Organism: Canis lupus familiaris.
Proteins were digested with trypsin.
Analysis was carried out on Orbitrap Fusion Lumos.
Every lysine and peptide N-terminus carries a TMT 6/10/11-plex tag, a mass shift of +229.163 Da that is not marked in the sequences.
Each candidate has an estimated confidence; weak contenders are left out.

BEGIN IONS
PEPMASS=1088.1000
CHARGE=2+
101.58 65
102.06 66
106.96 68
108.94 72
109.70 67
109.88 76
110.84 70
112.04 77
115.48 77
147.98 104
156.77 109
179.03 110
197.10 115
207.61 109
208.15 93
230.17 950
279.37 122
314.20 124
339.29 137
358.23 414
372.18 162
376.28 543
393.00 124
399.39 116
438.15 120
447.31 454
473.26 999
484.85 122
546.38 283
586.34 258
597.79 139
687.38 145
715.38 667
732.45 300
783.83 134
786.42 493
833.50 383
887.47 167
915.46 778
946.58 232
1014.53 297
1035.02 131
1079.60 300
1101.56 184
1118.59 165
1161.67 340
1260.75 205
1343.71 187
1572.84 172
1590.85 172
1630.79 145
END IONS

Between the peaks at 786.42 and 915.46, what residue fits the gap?
Here the gap is 129.04, a match for glutamate (E) with its residue mass of 129.04.

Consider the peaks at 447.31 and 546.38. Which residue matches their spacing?
The spacing comes out at 99.07. That corresponds to valine (V), residue mass 99.07.

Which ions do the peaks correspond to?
{"376.28": "y1 +K", "447.31": "y2 +A", "546.38": "y3 +V", "732.45": "y5 +GE", "833.50": "y6 +T", "946.58": "y7 +L", "1161.67": "y9 +SQ", "1260.75": "y10 +V", "358.23": "b1 +Q", "473.26": "b2 +D", "586.34": "b3 +L", "715.38": "b4 +E", "786.42": "b5 +A", "915.46": "b6 +E", "1014.53": "b7 +V", "1101.56": "b8 +S", "1572.84": "y13-NH3", "687.38": "a4", "887.47": "a6", "230.17": "intact tag"}

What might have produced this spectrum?
1. QDLEAEVSQLTGEVAK: 0.99

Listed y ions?
y1, y2, y3, y5, y6, y7, y9 and y10.

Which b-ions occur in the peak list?
b1, b2, b3, b4, b5, b6, b7 and b8.